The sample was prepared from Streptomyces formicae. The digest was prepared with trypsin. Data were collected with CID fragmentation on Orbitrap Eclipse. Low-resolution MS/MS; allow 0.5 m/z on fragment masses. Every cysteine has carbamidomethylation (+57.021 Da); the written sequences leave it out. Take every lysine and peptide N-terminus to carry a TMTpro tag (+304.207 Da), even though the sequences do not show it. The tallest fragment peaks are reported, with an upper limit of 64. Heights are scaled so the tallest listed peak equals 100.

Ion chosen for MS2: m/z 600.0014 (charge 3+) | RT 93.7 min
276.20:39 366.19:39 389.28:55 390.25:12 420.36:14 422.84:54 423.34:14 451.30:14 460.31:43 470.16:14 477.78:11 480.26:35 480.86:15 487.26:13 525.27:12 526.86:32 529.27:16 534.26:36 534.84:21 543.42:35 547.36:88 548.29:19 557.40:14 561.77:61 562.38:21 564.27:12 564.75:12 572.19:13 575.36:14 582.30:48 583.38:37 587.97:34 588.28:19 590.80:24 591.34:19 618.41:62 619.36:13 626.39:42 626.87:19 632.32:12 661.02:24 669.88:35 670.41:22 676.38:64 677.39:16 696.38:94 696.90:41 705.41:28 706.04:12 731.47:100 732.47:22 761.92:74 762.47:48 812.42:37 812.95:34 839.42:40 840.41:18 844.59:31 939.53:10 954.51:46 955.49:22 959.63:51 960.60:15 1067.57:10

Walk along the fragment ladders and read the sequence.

From precursor m/z 600.0014 and charge 3+, the neutral mass comes to 1796.982 Da.

y series, reading in from the C-terminus, initial value water plus a proton (19.018):
y2 276.20: +257.18 = a gap, perhaps A + W, or C(+57.02) + P, or E + Q, or R + T
y3 389.28: +113.08 = L/I
y4 460.31: +71.03 = A
y5 547.36: +87.05 = S
y6 676.38: +129.02 = E
y7 839.42: +163.04 = Y
y8 954.51: +115.09 = D
y9 1067.57: +113.06 = L/I
Beyond the last y ion, up to the whole peptide (MH+): 730.42 = an unassigned stretch

The b ladder begins at 1.007 (a proton) and is read from the N-terminus:
b 618.41: +617.40 = an unassigned stretch
b 731.47: +113.06 = L/I
b 844.59: +113.12 = L/I
b 959.63: +115.04 = D

From these steps alone: {617.40}LLDYESAL{257.18}. Mass does not tell L from I, so L stands for either.

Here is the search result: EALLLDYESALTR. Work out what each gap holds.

Gap 617.40 -> (+304.21)-EAL (617.371)
Gap 257.18 -> TR (257.149)
Its calculated mass is 1796.984 Da, and the precursor gives 1796.982.

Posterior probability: 99%
Peak assignments: 276.20 -> y2, 389.28 -> y3, 390.25 -> y3 isotope, 420.36 -> y7++, 460.31 -> y4, 477.78 -> y8++, 480.26 -> b6++, 487.26 -> b2-H2O, 534.26 -> y9++, 547.36 -> y5, 548.29 -> y5 isotope, 561.77 -> b7++, 590.80 -> y10++, 618.41 -> b3, 619.36 -> b3 isotope, 626.39 -> b8++, 661.02 -> b9-H2O++, 669.88 -> b9++, 676.38 -> y6, 677.39 -> y6 isotope, 696.38 -> b10-H2O++, 705.41 -> b10++, 731.47 -> b4, 732.47 -> b4 isotope, 761.92 -> b11++, 812.42 -> b12++, 839.42 -> y7, 840.41 -> y7 isotope, 844.59 -> b5, 954.51 -> y8, 955.49 -> y8 isotope, 959.63 -> b6, 960.60 -> b6 isotope, 1067.57 -> y9